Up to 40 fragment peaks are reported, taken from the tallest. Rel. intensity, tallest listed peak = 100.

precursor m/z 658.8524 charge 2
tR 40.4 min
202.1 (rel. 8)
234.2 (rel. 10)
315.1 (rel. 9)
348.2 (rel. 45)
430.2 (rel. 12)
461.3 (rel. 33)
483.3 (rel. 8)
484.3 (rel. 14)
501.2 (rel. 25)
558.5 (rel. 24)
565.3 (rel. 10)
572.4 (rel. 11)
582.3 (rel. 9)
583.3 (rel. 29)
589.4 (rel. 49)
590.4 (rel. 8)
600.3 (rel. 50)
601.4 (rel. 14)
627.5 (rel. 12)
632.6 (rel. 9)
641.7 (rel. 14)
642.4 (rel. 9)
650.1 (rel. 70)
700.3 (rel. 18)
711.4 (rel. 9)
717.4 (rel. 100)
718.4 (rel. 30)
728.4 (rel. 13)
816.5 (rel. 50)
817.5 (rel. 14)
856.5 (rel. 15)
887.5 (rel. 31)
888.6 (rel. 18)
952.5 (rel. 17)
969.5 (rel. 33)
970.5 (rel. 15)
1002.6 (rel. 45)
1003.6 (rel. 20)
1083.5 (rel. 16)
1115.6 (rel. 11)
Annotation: {"202.1": "b2", "234.2": "y2", "315.1": "b3", "348.2": "y3", "430.2": "b4", "461.3": "y4", "483.3": "b5-H2O", "484.3": "b5-NH3", "501.2": "b5", "558.5": "y10^2", "572.4": "y5-NH3 or a6", "582.3": "b6-H2O", "583.3": "b6-NH3", "589.4": "y5", "590.4": "y5 isotope", "600.3": "b6", "601.4": "b6 isotope", "650.1": "p-H2O^2", "700.3": "y6-NH3 or a7", "711.4": "b7-NH3", "717.4": "y6", "718.4": "y6 isotope", "728.4": "b7", "816.5": "y7", "817.5": "y7 isotope", "856.5": "b8", "887.5": "y8", "888.6": "y8 isotope", "952.5": "b9-NH3", "969.5": "b9", "970.5": "b9 isotope", "1002.6": "y9", "1003.6": "y9 isotope", "1083.5": "b10", "1115.6": "y10"}
Call: SNLDAVQQLNSK (99%)
PTMs: none | Theoretical neutral mass: 1315.6732 Da | Share of listed intensity explained: 94% | Order not fixed by the main ion series: S1-N2, S11-K12

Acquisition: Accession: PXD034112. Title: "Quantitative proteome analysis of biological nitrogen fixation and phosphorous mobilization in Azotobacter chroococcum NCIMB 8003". Experimental condition: organism: Azotobacter chroococcum; strain: NCIMB 8003; material: cells. The protease used was trypsin. The spectra come from Orbitrap Fusion, and fragmentation was by CID. Fragment tolerance: 0.5 m/z.